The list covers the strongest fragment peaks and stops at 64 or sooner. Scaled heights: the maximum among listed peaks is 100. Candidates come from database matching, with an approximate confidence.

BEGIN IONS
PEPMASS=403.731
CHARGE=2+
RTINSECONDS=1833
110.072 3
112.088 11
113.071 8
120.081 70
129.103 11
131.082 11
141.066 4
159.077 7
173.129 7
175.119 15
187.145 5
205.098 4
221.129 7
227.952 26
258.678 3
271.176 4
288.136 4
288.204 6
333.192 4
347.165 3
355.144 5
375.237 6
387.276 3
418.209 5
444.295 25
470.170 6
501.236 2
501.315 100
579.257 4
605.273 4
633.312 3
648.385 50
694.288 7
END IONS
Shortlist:
  GTFNVIR (0.99)
Chemical formula: C36H59N11O10 | Share of listed intensity explained: 66% | Cleavages seen: 5 of 6 | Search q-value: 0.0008 | Measured neutral mass: 805.447 Da | Cleavage: one end was not made by the enzyme
Annotation: 112.088 [imm. R-NH3], 120.081 [imm. F], 131.082 [a2], 141.066 [b2-H2O], 159.077 [b2], 175.119 [y1], 271.176 [y2-NH3], 288.136 [b3-H2O], 288.204 [y2], 387.276 [y3], 501.315 [y4], 648.385 [y5]

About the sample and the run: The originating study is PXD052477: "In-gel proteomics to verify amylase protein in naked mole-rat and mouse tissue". Species listed for the study: Mus musculus and Heterocephalus glaber. Experimental condition: extract: in-gel tryptic digest. The proteins had been digested by trypsin. Instrument and fragmentation method: Orbitrap Exploris 480, HCD.